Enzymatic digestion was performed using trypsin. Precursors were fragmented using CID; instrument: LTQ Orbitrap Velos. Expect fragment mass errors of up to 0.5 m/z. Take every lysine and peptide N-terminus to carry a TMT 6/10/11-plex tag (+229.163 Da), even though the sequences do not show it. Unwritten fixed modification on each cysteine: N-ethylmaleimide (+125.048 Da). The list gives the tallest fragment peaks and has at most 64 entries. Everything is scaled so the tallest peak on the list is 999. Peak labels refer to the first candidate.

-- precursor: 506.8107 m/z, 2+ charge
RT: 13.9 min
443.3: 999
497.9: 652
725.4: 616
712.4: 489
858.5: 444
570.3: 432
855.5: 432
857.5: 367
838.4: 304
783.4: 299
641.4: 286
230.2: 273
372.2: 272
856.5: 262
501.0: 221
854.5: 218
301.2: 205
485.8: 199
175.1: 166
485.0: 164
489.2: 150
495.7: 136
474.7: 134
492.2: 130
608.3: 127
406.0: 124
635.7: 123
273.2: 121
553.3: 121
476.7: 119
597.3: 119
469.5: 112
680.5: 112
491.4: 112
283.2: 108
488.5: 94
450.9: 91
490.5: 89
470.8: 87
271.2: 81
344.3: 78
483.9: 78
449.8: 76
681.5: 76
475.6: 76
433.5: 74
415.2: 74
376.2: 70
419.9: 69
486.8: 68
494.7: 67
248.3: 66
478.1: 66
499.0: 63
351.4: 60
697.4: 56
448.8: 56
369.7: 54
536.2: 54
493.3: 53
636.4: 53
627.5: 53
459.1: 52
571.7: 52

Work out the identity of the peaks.
175.1 [y1], 570.3 [y5], 641.4 [y6], 712.4 [y7], 301.2 [b1], 372.2 [b2], 443.3 [b3], 597.3 [b5], 725.4 [b6], 838.4 [b7], 271.2 [y2-NH3], 553.3 [y5-NH3], 273.2 [a1], 344.3 [a2], 415.2 [a3], 697.4 [a6], 497.9 [parent-H2O(2+)]

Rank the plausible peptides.
AAAPGQLR [secure]

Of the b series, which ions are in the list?
b1, b2, b3, b5, b6 and b7.

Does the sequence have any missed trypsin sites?
Zero.

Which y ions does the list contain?
y1, y5, y6 and y7.